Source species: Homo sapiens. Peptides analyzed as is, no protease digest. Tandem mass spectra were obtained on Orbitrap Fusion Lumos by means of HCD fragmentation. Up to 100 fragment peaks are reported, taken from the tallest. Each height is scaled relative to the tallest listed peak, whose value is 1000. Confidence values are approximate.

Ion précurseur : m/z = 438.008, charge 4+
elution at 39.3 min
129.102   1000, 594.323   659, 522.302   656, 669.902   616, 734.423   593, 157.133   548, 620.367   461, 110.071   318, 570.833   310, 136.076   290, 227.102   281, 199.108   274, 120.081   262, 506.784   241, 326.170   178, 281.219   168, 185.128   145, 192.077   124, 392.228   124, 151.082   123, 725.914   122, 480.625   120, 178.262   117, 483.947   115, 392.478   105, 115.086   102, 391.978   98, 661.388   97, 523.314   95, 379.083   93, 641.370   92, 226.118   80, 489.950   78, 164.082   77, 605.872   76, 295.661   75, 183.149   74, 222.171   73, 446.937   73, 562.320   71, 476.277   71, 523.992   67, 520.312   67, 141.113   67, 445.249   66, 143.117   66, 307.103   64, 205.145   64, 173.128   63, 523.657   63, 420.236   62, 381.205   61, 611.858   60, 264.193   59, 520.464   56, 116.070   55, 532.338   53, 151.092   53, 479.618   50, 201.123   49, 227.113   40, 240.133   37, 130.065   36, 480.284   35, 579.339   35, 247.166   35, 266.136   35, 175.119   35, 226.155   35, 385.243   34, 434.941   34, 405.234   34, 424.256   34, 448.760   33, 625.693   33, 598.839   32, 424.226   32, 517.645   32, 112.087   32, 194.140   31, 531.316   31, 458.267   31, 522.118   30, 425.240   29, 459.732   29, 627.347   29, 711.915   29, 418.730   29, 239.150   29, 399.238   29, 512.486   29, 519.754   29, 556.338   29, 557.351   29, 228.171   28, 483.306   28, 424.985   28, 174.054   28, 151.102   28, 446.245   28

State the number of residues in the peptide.
Peptide length = 15 residues.

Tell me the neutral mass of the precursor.
Result 1748.003 Da; calc: (m/z − 1.00728) × 4.

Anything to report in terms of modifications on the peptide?
No, there is none to report.

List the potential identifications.
- ALPEVVKSQRPLQRQ (0.99)

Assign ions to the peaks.
immonium R-NH3: 112.09
a2: 157.13
b2: 185.13
int PEV: 326.17
y13^4+: 391.98
y13^4+ 13C: 392.23
y13^4+ 13C2: 392.48
y6^2+: 399.24
int PEVV: 425.24
y11^3+: 446.94
y12^3+: 489.95
y8^2+: 506.78
y13^3+: 522.30
y9-NH3^2+: 562.32
y9^2+: 570.83
y10-NH3^2+: 611.86
y10^2+: 620.37
y5: 641.37
y11-NH3^2+: 661.39
y11^2+: 669.90
y12-NH3^2+: 725.91
y12^2+: 734.42